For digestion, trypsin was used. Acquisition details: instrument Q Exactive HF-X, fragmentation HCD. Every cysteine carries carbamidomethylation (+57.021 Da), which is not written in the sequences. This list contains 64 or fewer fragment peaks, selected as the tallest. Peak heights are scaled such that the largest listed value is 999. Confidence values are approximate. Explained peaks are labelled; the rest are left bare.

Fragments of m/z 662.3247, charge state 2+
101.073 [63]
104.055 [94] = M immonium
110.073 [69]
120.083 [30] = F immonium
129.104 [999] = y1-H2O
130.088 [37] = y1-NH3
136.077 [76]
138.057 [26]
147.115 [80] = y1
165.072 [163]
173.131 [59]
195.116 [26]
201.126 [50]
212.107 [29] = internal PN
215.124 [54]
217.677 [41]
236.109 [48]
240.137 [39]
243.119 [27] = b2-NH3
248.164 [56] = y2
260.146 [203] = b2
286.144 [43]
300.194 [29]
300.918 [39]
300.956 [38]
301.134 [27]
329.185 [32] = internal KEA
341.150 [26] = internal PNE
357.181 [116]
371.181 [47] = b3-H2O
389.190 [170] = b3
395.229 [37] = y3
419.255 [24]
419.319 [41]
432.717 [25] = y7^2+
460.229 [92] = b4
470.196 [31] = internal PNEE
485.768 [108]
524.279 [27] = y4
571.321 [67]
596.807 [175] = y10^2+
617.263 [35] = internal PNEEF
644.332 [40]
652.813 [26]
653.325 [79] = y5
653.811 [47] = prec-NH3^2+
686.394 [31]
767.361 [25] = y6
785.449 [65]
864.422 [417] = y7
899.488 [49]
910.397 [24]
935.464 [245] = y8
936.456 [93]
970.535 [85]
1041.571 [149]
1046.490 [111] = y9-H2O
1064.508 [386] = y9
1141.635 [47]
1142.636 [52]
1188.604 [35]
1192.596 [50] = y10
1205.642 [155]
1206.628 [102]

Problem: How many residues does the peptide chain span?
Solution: Length: 11 residues.

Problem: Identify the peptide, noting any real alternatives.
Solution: MKEAPNEEFTK
Confidence: very high

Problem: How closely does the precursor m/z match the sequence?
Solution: Theoretical m/z = 662.3161, thus error = +13.0 ppm.

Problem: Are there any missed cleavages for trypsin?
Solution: After K2; 1 in total.

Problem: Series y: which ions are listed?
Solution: y1, y2, y3, y4, y5, y6, y7, y8, y9 and y10.

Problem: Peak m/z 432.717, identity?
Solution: Ion: y7^2+. m/z: 432.717. Corresponds to the last 7 residues (PNEEFTK), charge 2+.